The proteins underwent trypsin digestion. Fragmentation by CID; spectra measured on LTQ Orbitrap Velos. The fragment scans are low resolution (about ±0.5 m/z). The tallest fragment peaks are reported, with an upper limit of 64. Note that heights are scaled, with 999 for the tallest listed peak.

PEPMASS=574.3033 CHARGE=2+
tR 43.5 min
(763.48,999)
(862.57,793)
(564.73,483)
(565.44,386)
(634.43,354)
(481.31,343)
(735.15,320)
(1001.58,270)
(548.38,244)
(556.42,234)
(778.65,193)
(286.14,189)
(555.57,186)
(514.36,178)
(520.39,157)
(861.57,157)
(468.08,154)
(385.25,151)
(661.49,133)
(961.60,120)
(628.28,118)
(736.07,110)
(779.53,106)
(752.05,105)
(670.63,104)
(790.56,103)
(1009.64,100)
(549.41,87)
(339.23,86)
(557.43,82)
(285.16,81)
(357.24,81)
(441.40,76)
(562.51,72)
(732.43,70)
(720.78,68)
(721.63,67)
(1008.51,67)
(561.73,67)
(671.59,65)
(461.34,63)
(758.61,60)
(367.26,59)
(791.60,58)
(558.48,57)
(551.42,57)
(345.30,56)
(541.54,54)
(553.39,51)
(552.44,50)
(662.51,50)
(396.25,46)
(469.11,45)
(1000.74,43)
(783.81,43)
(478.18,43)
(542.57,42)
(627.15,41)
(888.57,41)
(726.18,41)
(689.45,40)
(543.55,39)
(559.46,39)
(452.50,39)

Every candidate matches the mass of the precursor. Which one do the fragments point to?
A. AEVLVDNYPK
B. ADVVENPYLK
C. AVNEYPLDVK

Answer: B
Matching b and y ions: 3 for A, 12 for B and 4 for C.

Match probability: 99%
Peak identities: b3 286.14 | a4 357.24 | b4-H2O 367.26 | b4 385.25 | y8²⁺ 481.31 | b5 514.36 | y4 520.39 | p-H2O²⁺ 565.44 | b6 628.28 | y5 634.43 | y6 763.48 | y7 862.57 | b8 888.57 | y8 961.60 | b9 1001.58